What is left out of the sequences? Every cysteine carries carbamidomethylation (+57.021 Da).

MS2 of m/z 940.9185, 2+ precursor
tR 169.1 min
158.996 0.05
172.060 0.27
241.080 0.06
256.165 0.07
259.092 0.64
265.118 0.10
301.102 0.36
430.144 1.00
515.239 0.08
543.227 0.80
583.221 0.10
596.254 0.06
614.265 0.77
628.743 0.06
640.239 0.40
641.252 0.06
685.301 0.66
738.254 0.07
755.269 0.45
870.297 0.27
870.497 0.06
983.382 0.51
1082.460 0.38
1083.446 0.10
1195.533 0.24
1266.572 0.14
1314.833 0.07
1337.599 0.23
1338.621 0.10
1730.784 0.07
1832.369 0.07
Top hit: [Acetyl]-EEEINYDSQTMNIPR
Reliability: 0.90
Formula: C78H121N21O31S
Error: -1.8 ppm
Bonds covered: 4 of 14
Precursor neutral mass: 1879.822 Da
Peak identities: b1 (172.060); b2 (301.102); b3 (430.144); b4 (543.227); b5-NH3 (640.239)

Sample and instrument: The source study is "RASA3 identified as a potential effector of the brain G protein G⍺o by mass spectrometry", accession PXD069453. Source species: Mus musculus. Conditions of this sample: material: whole brain lysate immunoprecipitate; treatment: anti-Gαo IP, GTPγS; dose: 100 µM nucleotide; extract: gel plug in-gel tryptic digest. Protease for the digest: trypsin. Instrument and fragmentation method: Q Exactive Plus, HCD.